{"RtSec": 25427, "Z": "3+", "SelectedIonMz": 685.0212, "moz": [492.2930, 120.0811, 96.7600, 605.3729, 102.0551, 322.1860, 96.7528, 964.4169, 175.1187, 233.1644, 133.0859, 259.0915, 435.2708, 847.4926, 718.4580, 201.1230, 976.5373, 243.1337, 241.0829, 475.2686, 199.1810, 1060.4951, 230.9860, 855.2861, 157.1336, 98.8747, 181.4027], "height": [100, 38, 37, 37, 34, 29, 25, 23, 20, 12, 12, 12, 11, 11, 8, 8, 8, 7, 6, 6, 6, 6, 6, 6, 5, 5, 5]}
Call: IFGTDTDVDIEELLGLFR
Est. probability: 99%
Could also be: n/a
Modifications: none; Chemical formula: C93H145N21O31; Error: +0.1 ppm; Share of listed intensity explained: 75%; Cleavages seen: 9 of 17; Precursor neutral mass: 2052.042 Da
Peaks accounted for:
102.0551 E immonium
120.0811 F immonium
175.1187 y1
233.1644 a2
241.0829 internal-EE-H2O
243.1337 internal-IE
259.0915 internal-EE
322.1860 y2
435.2708 y3
475.2686 y4-NH3
492.2930 y4
605.3729 y5
718.4580 y6
847.4926 y7
964.4169 b9
976.5373 y8

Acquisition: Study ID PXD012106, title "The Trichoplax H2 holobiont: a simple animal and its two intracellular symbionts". Sample from Trichoplax sp. H2. The sample: material: whole animals. For digestion, trypsin was used. Precursors were fragmented using HCD; instrument: Q Exactive.